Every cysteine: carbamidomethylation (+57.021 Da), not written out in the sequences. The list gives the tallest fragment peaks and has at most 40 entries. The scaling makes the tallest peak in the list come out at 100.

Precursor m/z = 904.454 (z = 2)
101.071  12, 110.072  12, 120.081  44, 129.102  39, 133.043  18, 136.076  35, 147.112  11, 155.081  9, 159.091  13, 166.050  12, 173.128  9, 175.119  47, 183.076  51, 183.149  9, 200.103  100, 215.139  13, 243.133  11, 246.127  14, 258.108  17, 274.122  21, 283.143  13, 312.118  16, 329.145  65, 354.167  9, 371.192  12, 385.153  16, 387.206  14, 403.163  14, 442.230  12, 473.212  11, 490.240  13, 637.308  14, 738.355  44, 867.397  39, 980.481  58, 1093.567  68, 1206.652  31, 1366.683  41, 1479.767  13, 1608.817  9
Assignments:
- 175.119: y1 +R
- 490.240: y3 +WE
- 637.308: y4 +F
- 738.355: y5 +T
- 867.397: y6 +E
- 980.481: y7 +L
- 1093.567: y8 +L
- 1206.652: y9 +I
- 1366.683: y10 +C
- 1479.767: y11 +L
- 1608.817: y12 +E
- 200.103: b2 +AQ
- 329.145: b3 +E
- 442.230: b4 +L
- 473.212: y3-17
- 183.076: b2-17
- 312.118: b3-17
- 215.139: internal EL-28
- 243.133: internal EL
- 246.127: internal LC-28
- 258.108: internal QE
- 274.122: internal LC
- 371.192: internal QEL
- 385.153: internal ELC-18
- 387.206: internal LCI
- 403.163: internal ELC
- 101.071: immonium Q
- 120.081: immonium F
- 133.043: immonium C(cam)
- 159.091: immonium W
Matches:
1) AQELCILLETFWER (99%)
Mods: only the fixed ones | Theoretical neutral mass: 1806.8975 Da | From protein: Integrator complex subunit 11 (INTS11, Q5TA45) | Protein positions: 245-258 | Organism: Homo sapiens | Neutral mass: 1806.893 Da | Residues the ladder does not order: A1-Q2, W12-E13

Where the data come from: The specimen is from Homo sapiens. The study maps proteome changes in primary human peripheral blood mononuclear cells after inflammatory stimulation and after treatment of activated cells with the glucocorticoid dexamethasone. This dataset holds the nuclear protein fraction of stimulated, dexamethasone-treated cells from three donors, each split into four fractions and measured twice. Primary PBMCs stimulated and dexamethasone-treated; nuclear proteins extracted and fractionated into four fractions; shotgun LC-MS/MS on a Q Exactive. Conditions of this sample: material: peripheral blood mononuclear cells; treatment: inflammatory stimulation plus dexamethasone; extract: nuclear proteins; method: Q Exactive LC-MS/MS. Cleaved with trypsin. Fragmentation | HCD.